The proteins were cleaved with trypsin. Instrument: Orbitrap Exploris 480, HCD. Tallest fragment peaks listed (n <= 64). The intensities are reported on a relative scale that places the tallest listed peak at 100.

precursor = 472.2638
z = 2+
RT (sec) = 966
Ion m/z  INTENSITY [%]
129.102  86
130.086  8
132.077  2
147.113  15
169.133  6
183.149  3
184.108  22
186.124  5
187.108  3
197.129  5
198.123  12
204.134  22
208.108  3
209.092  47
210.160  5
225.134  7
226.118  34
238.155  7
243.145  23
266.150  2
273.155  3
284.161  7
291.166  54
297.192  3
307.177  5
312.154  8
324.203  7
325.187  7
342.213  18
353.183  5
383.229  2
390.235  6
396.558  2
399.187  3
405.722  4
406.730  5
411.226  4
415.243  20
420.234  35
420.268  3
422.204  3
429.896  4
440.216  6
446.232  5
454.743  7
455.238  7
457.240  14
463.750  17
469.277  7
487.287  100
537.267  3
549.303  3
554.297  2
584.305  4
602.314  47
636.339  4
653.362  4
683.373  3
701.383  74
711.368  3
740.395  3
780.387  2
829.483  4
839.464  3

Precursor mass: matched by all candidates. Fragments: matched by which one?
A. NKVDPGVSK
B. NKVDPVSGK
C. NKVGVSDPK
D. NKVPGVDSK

B.

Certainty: confident
Fragment annotation:
* 129.102 = y1-H2O
* 130.086 = y1-NH3
* 147.113 = y1
* 169.133 = int PV-CO
* 186.124 = y2-H2O
* 187.108 = y2-NH3
* 197.129 = int PV
* 204.134 = y2
* 225.134 = b2-H2O
* 226.118 = b2-NH3
* 243.145 = b2
* 266.150 = int PVS-H2O
* 273.155 = y3-H2O
* 284.161 = int PVS
* 291.166 = y3
* 312.154 = int VDP
* 324.203 = b3-H2O
* 325.187 = b3-NH3
* 342.213 = b3
* 390.235 = y4
* 399.187 = int DPVS
* 406.730 = y8-NH3^2
* 411.226 = int VDPV
* 415.243 = y8^2
* 440.216 = b4-NH3
* 457.240 = b4
* 463.750 = parent-NH3^2
* 469.277 = y5-H2O
* 487.287 = y5
* 537.267 = b5-NH3
* 554.297 = b5
* 584.305 = y6-H2O
* 602.314 = y6
* 636.339 = b6-NH3
* 653.362 = b6
* 683.373 = y7-H2O
* 701.383 = y7
* 740.395 = b7
* 780.387 = b8-NH3
* 829.483 = y8